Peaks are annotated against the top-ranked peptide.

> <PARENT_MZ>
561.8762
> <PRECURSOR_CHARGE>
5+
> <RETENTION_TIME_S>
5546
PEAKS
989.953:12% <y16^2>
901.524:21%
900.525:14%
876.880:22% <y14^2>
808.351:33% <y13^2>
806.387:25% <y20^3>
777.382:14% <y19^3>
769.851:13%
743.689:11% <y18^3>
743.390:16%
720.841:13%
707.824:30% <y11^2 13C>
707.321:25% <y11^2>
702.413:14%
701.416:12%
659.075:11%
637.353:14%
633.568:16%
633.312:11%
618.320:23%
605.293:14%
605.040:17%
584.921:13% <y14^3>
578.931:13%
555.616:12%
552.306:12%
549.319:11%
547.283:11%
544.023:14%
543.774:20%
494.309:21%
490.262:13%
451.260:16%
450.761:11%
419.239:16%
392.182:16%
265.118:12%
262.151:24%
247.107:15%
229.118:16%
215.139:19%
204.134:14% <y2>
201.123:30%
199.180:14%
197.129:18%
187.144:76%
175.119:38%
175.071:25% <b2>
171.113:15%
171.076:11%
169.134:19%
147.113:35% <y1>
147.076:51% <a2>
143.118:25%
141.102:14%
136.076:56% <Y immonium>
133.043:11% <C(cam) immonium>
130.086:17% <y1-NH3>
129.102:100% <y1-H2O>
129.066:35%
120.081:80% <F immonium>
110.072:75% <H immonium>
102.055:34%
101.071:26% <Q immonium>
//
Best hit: SSTLSTHLLIHSDTRPYPC[Carbamidomethyl]QFC[Carbamidomethyl]GK [90%]
Modified residues: carbamidomethylation on C19 and carbamidomethylation on C22; Molecular formula: C121H189N35O38S2; Calculated mass: 2804.3374 Da; Cleavages seen: 10 of 23; Protein's organism: Homo sapiens; Precursor neutral mass: 2804.345 Da; Order not fixed by the main ion series: T3-L4, H7-L8, S12-D13, T14-C22

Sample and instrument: The sample was prepared from Homo sapiens. Recorded for this sample: strain: primary erythroid progenitor (CFU-E) cells; material: whole cell lysate; clinical group: healthy donor; treatment: unstimulated, growth factor deprived; method: label-free LC-MS/MS, Q Exactive. Proteins were subjected to digestion with trypsin. Fragmentation: HCD.